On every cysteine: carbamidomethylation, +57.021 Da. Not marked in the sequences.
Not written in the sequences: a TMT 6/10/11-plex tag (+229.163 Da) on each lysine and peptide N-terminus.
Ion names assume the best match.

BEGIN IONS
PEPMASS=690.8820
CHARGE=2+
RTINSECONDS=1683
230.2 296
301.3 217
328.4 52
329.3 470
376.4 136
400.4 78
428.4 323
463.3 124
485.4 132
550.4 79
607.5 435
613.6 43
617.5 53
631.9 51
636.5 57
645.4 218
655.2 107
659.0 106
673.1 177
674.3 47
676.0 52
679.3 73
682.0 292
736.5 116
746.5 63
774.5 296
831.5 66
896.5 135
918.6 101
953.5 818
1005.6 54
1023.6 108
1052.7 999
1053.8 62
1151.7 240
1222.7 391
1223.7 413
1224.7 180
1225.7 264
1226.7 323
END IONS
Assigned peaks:
y1 +K: 376.4
y2 +S: 463.3
y3 +S: 550.4
y4 +G: 607.5
y5 +E: 736.5
y6 +C: 896.5
y7 +G: 953.5
y8 +V: 1052.7
b1 +V: 329.3
b2 +V: 428.4
b3 +G: 485.4
b4 +C: 645.4
b5 +E: 774.5
b6 +G: 831.5
b7 +S: 918.6
b8 +S: 1005.6
a1: 301.3
a2: 400.4
a4: 617.5
a5: 746.5
p-H2O++: 682.0
y8 iso1: 1053.8
Matches:
1. VVGCEGSSK - 0.99
Formula: C52[13C]8H103N13[15N]2O19S
Calculated mass: 1379.7484 Da
Error: +0.7 ppm
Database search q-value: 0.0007
Source protein: Intermembrane lipid transfer protein VPS13C (VPS13C, Q709C8)
Position in protein: 2922-2930
Taxon: Homo sapiens
Residues the ladder does not order: none

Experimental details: Sampled organism(s): Homo sapiens. Experimental condition: run type: fraction series; strain: Jurkat; material: cells; health: T-cell acute lymphoblastic leukemia cell line; time: 4 hours; tmt channels: vehicle (DMSO) x3, ALV1 1 µM, ALV2 1 µM; fraction: 18. Protease used: trypsin. Recorded with CID fragmentation (instrument: Orbitrap Fusion Lumos). Expect fragment mass errors of up to 0.5 m/z.